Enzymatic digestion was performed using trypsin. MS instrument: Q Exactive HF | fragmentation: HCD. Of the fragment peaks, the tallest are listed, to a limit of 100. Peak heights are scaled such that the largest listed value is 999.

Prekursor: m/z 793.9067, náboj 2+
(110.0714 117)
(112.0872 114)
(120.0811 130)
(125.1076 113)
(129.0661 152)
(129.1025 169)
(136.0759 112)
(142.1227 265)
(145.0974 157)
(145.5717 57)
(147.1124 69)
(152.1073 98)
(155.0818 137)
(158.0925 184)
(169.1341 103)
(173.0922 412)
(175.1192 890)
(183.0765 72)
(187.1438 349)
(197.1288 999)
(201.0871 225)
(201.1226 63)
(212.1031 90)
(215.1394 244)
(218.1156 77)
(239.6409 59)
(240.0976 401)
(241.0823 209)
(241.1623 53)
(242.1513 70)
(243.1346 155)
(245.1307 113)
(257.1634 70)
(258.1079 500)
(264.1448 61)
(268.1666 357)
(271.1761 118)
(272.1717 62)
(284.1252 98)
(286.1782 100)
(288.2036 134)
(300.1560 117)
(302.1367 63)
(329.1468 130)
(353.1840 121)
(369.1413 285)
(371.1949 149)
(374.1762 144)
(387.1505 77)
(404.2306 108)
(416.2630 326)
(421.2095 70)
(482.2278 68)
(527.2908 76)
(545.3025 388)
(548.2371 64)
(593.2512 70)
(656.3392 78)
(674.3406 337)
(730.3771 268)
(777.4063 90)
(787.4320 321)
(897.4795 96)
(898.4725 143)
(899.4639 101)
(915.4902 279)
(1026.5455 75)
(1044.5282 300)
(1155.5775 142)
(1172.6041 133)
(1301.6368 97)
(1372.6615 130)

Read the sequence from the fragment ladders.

The neutral mass calculated from the precursor m/z 793.9067 and charge 2+ is 1585.799 Da.

y series, reading in from the C-terminus, initial value water plus a proton (19.018):
y1 175.1192: +156.1014 = R
y2 288.2036: +113.0844 = L/I
y3 416.2630: +128.0594 = Q
y4 545.3025: +129.0395 = E
y5 674.3406: +129.0381 = E
y6 787.4320: +113.0914 = L/I
y7 915.4902: +128.0582 = Q
y8 1044.5282: +129.0380 = E
y9 1172.6041: +128.0759 = Q
y10 1301.6368: +129.0327 = E
y11 1372.6615: +71.0247 = A
Remaining mass between the last y ion and MH+: 214.14 = a gap consistent with L/I + T

b-ion ladder, read starting at the N-terminus, from a single proton (1.007):
b2 215.1394: +214.1321 = a gap consistent with L/I + T
b3 286.1782: +71.0388 = A

Together the steps give (214.1321 Da)AEQEQLEEQLR, with each open stretch written as its mass. L = Leu or Ile.

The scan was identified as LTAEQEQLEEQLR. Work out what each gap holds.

- LT: calculated 214.132, observed 214.1321
The peptide's calculated mass is 1585.795 Da.

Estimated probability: 99%
Annotated peaks: 112.0872 is R-NH3 immonium; 145.0974 is internal-TA-CO; 155.0818 is internal-TA-H2O; 158.0925 is y1-NH3; 173.0922 is internal-TA; 175.1192 is y1; 183.0765 is internal-AE-H2O; 187.1438 is a2; 197.1288 is b2-H2O; 201.0871 is internal-AE; 215.1394 is b2; 240.0976 is internal-EQ-H2O; 242.1513 is internal-QL; 243.1346 is internal-LE; 258.1079 is internal-EQ; 268.1666 is b3-H2O; 271.1761 is y2-NH3; 284.1252 is internal-TAE-H2O; 286.1782 is b3; 288.2036 is y2; 302.1367 is internal-TAE; 329.1468 is internal-AEQ; 353.1840 is internal-EQL-H2O; 369.1413 is internal-EQE-H2O; 371.1949 is internal-EQL; 387.1505 is internal-EQE; 416.2630 is y3; 527.2908 is y4-H2O; 545.3025 is y4; 656.3392 is y5-H2O; 674.3406 is y5; 787.4320 is y6; 897.4795 is y7-H2O; 898.4725 is y7-NH3; 915.4902 is y7; 1044.5282 is y8; 1155.5775 is y9-NH3; 1172.6041 is y9; 1301.6368 is y10; 1372.6615 is y11